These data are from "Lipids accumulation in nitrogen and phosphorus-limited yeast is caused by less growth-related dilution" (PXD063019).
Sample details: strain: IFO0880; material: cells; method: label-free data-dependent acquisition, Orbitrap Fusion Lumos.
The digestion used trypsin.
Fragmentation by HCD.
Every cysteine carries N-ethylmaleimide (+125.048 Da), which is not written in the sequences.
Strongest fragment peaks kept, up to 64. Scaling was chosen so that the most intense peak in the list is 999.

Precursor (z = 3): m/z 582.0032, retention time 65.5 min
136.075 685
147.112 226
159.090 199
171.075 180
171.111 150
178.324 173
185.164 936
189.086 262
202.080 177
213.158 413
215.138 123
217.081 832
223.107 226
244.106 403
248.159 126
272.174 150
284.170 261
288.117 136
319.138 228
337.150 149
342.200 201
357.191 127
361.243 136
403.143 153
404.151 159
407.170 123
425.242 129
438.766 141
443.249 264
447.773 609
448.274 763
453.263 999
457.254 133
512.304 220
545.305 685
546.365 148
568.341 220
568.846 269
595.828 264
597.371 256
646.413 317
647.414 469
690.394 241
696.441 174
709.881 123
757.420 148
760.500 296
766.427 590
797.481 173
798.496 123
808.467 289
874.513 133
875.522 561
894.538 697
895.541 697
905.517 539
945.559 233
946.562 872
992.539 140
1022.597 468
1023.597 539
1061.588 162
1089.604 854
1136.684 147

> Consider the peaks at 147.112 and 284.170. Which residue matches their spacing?
The observed gap, 137.058, agrees with the residue mass of histidine (H), 137.059.

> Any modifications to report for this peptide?
Negative.

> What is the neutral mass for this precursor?
1742.988 Da = 3 × (m/z − 1.00728).

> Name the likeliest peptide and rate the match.
VILDLTPSPPQSVIHK (confidence 0.99)

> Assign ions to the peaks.
m/z 147.112: y1
m/z 284.170: y2
m/z 808.467: y7
m/z 905.517: y8
m/z 453.263: y8^2
m/z 992.539: y9
m/z 1089.604: y10
m/z 545.305: y10^2
m/z 595.828: y11^2
m/z 709.881: y13^2
m/z 766.427: y14^2
m/z 213.158: b2
m/z 757.420: y14-H2O^2
m/z 185.164: a2
m/z 342.200: ILD internal
m/z 443.249: LDLT internal
Probable co-eluting peptide: TDADLTAIITK, charge 2, m/z 581.32; its peaks: b2 217.081, y2 248.159, b3 288.117, y3 361.243, b4 403.143, y6 646.413, y9 945.559